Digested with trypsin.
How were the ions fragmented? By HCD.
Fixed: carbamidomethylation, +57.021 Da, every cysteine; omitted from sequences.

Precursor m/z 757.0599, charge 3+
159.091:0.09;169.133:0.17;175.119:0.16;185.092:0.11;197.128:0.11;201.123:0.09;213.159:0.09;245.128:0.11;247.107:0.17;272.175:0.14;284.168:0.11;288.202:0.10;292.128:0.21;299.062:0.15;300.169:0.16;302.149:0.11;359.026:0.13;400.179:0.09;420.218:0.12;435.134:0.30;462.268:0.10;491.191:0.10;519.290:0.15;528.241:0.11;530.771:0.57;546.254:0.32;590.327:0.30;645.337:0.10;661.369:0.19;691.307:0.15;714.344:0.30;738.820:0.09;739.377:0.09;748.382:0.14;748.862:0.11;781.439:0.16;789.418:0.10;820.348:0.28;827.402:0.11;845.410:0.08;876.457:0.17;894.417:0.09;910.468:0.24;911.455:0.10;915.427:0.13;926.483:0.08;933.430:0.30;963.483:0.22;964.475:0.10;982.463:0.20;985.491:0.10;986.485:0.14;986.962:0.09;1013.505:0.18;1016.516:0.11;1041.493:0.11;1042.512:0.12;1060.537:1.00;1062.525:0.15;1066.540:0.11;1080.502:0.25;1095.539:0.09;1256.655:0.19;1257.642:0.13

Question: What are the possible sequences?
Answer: LWPFVSDPAPVPSSQAAVSSAR
Probability: 99%

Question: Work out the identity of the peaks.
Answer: {"y1": 175.119, "y4": 420.218, "y5": 519.290, "y6": 590.327, "y8": 789.418, "y9": 876.457, "y10": 963.483, "y11": 1060.537, "y11++": 530.771, "y13": 1256.655, "y20++": 985.491, "b2": 300.169, "b7": 845.410, "b9": 1013.505, "y11-H2O": 1042.512, "b7-H2O": 827.402, "a2": 272.175, "internal PSSQ": 400.179, "internal PAPVP": 462.268, "internal PFVSD": 546.254, "imm(W)": 159.091}